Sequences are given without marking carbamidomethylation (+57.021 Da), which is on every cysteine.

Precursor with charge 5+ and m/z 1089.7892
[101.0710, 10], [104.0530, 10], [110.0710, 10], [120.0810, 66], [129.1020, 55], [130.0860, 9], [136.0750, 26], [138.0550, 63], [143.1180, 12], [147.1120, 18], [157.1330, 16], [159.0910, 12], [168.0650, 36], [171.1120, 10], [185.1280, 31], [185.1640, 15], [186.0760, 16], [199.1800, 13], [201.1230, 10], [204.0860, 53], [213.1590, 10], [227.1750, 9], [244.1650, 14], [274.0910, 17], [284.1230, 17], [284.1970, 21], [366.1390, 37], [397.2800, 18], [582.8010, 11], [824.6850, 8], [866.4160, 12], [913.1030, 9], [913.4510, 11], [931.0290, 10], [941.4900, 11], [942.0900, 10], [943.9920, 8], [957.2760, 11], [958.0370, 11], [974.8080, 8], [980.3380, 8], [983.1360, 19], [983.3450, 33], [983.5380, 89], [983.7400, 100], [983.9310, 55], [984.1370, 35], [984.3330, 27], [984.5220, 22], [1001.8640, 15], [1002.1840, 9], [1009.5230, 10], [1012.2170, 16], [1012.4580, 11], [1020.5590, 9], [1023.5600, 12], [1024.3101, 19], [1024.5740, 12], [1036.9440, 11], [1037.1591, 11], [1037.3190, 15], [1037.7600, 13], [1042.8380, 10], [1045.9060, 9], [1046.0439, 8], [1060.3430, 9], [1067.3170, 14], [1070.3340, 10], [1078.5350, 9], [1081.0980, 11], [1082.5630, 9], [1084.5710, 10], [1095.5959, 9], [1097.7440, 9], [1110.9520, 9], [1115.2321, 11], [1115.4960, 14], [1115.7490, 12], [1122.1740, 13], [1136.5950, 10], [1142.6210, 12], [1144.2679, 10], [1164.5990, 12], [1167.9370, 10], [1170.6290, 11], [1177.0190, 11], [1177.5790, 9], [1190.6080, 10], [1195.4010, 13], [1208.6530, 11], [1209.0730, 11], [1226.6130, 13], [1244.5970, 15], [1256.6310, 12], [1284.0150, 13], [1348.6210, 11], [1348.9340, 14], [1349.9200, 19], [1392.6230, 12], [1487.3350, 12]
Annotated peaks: none made
Plausible peptides: unassigned

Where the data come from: Digestion enzyme: trypsin. Spectra were acquired on Q Exactive HF-X.